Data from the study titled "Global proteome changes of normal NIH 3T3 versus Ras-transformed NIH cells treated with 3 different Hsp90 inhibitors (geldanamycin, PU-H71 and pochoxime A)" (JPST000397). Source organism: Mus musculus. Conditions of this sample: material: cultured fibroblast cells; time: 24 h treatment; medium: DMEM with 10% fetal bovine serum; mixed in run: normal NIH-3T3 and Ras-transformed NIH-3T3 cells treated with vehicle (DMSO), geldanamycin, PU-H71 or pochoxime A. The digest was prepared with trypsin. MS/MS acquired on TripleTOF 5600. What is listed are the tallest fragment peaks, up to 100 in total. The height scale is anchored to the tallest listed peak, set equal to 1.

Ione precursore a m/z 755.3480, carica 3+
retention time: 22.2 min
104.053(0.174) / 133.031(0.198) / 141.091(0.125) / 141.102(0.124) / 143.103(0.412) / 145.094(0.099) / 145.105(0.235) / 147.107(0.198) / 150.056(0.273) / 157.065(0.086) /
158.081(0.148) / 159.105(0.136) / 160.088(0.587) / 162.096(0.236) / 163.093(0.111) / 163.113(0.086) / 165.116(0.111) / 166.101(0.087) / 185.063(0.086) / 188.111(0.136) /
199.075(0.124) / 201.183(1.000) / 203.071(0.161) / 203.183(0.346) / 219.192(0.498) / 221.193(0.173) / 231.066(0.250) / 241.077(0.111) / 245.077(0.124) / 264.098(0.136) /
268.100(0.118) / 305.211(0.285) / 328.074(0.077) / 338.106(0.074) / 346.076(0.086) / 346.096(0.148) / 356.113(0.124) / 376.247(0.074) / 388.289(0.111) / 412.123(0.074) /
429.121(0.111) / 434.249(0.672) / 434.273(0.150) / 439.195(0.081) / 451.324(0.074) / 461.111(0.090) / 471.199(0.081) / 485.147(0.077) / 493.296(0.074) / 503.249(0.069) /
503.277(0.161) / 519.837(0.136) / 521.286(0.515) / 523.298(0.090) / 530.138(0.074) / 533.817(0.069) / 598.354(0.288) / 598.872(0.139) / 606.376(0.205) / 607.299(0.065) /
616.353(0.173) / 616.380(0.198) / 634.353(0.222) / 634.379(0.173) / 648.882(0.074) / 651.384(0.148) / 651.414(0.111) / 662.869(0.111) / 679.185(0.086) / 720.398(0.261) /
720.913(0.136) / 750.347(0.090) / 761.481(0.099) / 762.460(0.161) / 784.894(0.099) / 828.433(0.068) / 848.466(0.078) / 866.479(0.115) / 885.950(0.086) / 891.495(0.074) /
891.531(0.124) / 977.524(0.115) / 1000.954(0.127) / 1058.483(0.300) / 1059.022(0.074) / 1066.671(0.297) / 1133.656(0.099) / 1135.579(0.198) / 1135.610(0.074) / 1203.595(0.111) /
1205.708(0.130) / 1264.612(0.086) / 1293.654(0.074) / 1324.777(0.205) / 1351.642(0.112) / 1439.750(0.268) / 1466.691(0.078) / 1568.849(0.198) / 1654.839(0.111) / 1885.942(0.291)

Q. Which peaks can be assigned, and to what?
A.
y1+ +M	150.056
y2+ +N	264.098
b1+ +[+304.2054]-E	434.249
b2+ +S	521.286
b3+ +L	634.379
b4+ +K[+304.2054]	1066.671
b5++ +E	598.354
b6+ +E	1324.777
b7++ +D	720.398
b8+ +E	1568.849
b9++ +S	828.433
b10++ +D	885.950
b11+ +D	1885.942
b12++ +D	1000.954
y6-NH3+	679.185
b2-H2O+	503.277
b3-H2O+	616.353
a2+	493.296
a3+	606.376
M immonium	104.053
whole tag	305.211

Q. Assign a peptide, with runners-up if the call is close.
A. [+304.2054]-ESLK[+304.2054]EEDESDDDNM - 0.99

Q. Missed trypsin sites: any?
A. 1 skipped, after K4.